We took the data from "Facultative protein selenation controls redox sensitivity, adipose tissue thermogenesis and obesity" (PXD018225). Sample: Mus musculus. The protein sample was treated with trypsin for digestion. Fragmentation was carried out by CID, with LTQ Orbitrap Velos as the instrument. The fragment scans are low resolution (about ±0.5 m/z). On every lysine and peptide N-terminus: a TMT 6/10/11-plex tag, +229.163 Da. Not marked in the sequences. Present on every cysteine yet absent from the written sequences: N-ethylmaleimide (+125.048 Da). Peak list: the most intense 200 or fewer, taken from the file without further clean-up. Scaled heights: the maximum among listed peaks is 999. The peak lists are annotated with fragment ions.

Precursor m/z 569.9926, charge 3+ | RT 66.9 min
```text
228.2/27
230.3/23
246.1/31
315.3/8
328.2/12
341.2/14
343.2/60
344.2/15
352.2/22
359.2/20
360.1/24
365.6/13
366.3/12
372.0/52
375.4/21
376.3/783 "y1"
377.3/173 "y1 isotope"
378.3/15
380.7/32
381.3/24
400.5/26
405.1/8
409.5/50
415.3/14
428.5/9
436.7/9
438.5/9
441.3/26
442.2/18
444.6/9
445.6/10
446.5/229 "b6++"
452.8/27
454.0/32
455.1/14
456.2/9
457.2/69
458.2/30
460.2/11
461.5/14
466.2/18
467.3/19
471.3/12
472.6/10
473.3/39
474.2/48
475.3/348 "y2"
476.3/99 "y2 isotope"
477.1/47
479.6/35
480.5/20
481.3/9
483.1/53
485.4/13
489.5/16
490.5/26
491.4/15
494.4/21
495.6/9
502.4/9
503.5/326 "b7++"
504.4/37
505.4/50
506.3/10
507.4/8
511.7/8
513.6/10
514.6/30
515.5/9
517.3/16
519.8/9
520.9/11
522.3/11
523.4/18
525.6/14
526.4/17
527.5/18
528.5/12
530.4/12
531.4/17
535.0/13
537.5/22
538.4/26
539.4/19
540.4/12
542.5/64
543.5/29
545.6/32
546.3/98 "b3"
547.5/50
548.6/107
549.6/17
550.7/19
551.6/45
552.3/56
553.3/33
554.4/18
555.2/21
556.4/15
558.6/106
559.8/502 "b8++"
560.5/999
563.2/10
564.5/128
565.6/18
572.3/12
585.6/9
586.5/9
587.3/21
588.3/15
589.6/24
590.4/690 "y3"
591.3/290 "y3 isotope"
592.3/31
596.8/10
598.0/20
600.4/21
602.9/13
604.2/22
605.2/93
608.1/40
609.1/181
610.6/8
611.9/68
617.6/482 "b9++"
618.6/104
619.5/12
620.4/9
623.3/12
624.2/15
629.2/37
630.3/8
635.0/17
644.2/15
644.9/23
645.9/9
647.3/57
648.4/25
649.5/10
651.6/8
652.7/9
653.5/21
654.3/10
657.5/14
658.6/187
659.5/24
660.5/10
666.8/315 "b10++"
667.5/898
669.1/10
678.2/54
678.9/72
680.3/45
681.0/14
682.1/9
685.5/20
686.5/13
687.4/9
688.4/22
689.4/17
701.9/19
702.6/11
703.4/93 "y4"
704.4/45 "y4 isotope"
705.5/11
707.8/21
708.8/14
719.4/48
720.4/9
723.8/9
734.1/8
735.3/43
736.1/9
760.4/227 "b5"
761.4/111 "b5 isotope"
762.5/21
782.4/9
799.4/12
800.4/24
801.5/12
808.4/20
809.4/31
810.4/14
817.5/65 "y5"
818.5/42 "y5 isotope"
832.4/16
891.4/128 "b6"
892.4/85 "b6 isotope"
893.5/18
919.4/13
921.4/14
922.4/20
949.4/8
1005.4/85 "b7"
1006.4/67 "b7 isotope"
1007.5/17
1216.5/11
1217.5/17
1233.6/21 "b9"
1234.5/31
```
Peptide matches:
- NAMTLMNLDVK (almost certain, 99%)
Elemental formula: C68[13C]8H132N16[15N]2O21S2 | Theoretical neutral mass: 1706.9465 Da | Precursor mass error: +5.5 ppm | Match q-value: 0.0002 | Observed mass: 1706.956 Da